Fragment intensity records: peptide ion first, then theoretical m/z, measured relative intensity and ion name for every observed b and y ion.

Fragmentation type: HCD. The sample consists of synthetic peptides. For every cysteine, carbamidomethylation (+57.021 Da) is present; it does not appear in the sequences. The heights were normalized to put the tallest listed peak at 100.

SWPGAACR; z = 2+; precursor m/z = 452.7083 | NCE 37
(175.119,45) [y1]
(274.119,14) [b2]
(316.153,28) [y6++]
(335.150,4) [y2]
(406.187,9) [y3]
(477.224,19) [y4]
(534.245,100) [y5]
(631.298,99) [y6]

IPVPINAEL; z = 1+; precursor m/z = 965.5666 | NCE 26
(211.144,6) [b2]
(310.213,4) [b3]
(407.265,9) [b4]
(446.225,4) [y4]
(520.349,12) [b5]
(634.392,9) [b6]
(656.361,100) [y6]
(705.429,15) [b7]
(755.430,6) [y7]
(834.472,19) [b8]
(852.483,14) [y8]

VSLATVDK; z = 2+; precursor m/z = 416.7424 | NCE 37
(147.113,38) [y1]
(187.108,27) [b2]
(262.140,100) [y2]
(300.192,1) [b3]
(361.208,41) [y3]
(462.256,41) [y4]
(472.277,3) [b5]
(533.293,41) [y5]
(646.377,19) [y6]
(733.409,25) [y7]